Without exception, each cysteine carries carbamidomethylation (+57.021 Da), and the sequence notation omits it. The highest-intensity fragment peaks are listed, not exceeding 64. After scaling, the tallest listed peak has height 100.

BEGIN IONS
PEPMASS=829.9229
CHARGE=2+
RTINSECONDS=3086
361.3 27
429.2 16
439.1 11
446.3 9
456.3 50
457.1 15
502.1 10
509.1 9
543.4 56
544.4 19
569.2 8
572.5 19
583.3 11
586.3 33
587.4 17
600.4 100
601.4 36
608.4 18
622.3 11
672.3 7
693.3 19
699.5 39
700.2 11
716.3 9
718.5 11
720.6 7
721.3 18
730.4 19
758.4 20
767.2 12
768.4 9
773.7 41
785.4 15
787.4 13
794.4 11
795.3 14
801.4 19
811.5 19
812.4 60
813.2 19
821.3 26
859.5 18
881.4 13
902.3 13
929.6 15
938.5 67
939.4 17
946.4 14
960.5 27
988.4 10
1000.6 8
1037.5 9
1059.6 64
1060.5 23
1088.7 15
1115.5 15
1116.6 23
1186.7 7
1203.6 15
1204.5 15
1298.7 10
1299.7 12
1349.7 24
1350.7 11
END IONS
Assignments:
  600.4 y6
  1059.6 b11
  543.4 y5
  456.3 y4
  699.5 y7
  601.4 y6+i
  960.5 b10
  821.3 precursor-H2O^2
  1060.5 b11+i
  1116.6 b12
  730.4 b8
  811.5 b9-H2O
  1203.6 b13
  929.6 y9
  457.1 y4+i
  1000.6 y10
  1186.7 y12
Candidate peptides:
1. AIACGADAVMVGSPLAR (99%)
Formula: C69H119N21O22S2
Error: +2.0 ppm
Intensity explained: 40%
Observed mass: 1657.831 Da
Order not shown by the fragments: A1-G5, A6-D7, V9-M10, P14-R17

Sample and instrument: Origin (species): Cutibacterium granulosum DSM 20700. Proteolysis: trypsin. Spectra from Orbitrap Fusion Lumos, fragmentation method CID. MS2 resolution: low (0.5 m/z tolerance).